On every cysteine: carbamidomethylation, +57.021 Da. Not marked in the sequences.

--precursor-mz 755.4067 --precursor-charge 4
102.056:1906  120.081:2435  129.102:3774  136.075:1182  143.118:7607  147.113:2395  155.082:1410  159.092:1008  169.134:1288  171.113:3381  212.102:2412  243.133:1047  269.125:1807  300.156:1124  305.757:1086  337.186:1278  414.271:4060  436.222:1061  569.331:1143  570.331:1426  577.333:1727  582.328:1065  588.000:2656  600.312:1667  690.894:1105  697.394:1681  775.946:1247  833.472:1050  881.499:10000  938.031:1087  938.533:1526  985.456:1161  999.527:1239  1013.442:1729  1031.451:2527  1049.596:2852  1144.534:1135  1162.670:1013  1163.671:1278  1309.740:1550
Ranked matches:
- GIETGSEDLEILPNGLAFISSGLKYPGIK [fairly confident]
Molecular formula: C137H220N32O44
Theoretical neutral mass: 3017.5961 Da
Precursor error: +0.5 ppm
Share of listed intensity explained: 82%
Precursor neutral mass: 3017.598 Da
Residues whose order the peaks leave open: G1-I2, T4-E10, P13-N14, G15-L16, S20-K24, P26-I28
Peak labels:
ion	m/z
y17++	881.499
a2	143.118
y4	414.271
y1-H2O	129.102
b2	171.113
y10	1049.596
y17+++	588.000
b10	1031.451
Imm-F	120.081
int PN	212.102
y1	147.113
Imm-E	102.056
int PNG	269.125
b10-H2O	1013.442
y5	577.333
int PNGLAF	600.312
y12	1309.740
y18++ isotope	938.533
int PG	155.082
y11 isotope	1163.671
y15++	775.946
Imm-Y	136.075
b11	1144.534
b3	300.156
y13++	690.894
y18++	938.031
int IE	243.133
y11	1162.670

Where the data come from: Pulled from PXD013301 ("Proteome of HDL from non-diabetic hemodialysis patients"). Sample organism: Homo sapiens. The sample: material: HDL from plasma; clinical group: hemodialysis, non-diabetic. Protein digestion was performed with trypsin. Mass spectrometer: Q Exactive.